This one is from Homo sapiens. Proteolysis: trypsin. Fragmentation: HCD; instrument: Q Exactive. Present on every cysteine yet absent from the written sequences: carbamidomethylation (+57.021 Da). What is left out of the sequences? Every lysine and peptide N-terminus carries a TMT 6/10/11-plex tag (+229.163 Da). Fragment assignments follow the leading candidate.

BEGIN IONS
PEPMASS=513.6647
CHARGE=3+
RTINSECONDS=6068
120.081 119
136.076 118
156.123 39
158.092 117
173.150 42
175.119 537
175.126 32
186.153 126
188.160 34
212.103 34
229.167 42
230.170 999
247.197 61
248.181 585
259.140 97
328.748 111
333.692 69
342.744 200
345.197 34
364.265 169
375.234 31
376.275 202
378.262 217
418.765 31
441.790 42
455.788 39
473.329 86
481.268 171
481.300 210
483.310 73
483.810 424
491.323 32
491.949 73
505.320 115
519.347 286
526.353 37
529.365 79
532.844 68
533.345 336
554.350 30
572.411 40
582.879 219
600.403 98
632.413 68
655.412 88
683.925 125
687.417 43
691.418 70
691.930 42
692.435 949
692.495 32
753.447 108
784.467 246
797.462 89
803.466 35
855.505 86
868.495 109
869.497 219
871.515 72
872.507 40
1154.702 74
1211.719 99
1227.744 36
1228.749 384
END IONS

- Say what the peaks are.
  {"175.119": "y1 +R", "375.234": "y3 +VT", "687.417": "y6 +NVV", "784.467": "y7 +P", "855.505": "y8 +A", "342.744": "b2++ +PK", "378.262": "b3++ +A", "483.810": "b5++ +PN", "533.345": "b6++ +V", "582.879": "b7++ +V", "632.413": "b8++ +V", "158.092": "y1-NH3", "259.140": "y2-NH3", "526.353": "int(KAP)", "230.170": "intact tag"}

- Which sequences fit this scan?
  {"PKAPNVVVTR": "99%"}